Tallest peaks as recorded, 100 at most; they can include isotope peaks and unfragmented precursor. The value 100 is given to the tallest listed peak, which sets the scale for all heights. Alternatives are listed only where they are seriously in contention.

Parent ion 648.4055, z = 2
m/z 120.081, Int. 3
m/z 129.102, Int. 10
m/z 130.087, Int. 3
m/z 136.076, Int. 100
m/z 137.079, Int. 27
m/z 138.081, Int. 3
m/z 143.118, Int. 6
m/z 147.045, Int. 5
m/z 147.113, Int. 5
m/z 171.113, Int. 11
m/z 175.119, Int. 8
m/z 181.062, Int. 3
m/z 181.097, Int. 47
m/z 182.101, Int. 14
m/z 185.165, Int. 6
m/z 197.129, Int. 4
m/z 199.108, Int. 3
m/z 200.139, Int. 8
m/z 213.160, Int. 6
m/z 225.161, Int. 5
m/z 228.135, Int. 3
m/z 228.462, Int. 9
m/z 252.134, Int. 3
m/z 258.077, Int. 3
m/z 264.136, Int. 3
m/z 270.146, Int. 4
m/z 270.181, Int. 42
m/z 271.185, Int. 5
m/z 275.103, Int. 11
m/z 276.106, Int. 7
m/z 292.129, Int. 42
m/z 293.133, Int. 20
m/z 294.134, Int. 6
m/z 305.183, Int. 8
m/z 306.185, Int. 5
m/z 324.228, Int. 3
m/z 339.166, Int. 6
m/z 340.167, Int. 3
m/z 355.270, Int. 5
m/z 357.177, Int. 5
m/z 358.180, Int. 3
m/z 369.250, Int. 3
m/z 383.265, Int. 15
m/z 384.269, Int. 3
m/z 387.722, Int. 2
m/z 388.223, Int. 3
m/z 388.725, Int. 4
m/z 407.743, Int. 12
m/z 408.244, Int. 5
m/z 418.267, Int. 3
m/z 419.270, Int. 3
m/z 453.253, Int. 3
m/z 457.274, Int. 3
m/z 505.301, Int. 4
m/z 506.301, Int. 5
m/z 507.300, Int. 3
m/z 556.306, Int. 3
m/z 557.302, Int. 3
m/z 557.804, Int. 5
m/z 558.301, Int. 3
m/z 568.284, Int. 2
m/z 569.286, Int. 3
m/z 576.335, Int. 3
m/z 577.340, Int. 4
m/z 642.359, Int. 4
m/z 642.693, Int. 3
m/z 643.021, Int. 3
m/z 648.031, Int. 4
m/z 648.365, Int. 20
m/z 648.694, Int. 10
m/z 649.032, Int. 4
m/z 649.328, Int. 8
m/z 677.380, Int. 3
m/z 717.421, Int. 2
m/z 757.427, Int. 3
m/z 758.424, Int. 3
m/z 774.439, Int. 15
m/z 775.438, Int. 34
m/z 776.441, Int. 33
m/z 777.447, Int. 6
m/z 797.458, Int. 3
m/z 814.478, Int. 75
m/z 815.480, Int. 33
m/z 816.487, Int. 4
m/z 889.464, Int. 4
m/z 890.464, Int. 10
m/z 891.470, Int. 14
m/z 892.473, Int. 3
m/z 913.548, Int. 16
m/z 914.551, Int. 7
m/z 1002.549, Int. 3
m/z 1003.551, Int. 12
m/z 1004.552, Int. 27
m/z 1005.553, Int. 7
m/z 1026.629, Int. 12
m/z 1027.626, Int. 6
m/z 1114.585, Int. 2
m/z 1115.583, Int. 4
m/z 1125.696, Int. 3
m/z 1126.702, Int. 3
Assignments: y1 175.119, y6 717.421, y7 814.478, y7²⁺ 407.743, y8 913.548, y8²⁺ 457.274, y9 1026.629, y10 1125.696, b2 171.113, b3 270.181, b4 383.265, y7-NH3 797.458, y9-NH3²⁺ 505.301, a2 143.118, a4 355.270, b3+i 271.185, b4+i 384.269, y7²⁺+i 408.244, y7+i 815.480, y7+2i 816.487, y8+i 914.551, y9+i 1027.626, y10+i 1126.702
Likeliest peptide: GLVLVPTKELAR - 0.99
Modifications: none; Calculated mass: 1294.7973 Da; Error: -0.6 ppm; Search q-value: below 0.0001; From protein: Probable ATP-dependent RNA helicase DDX56 (DDX56, Q9NY93); Precursor neutral mass: 1294.796 Da
Apparently also in the isolation window: YQLDPTASISAK/2 at m/z 647.34, with y1 147.113, b2 292.129, y3 305.183, y4 418.267, y6 576.335, y7 677.380, y8 774.439, y9 889.464, y10 1002.549

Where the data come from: Sample origin: Homo sapiens. The sample: strain: HEK-293T; material: nuclear extract; extract: mNeonGreen-Trap immunoprecipitation. Peptides were produced with trypsin as the protease. Spectra were acquired by HCD fragmentation; the instrument was Orbitrap Exploris 480.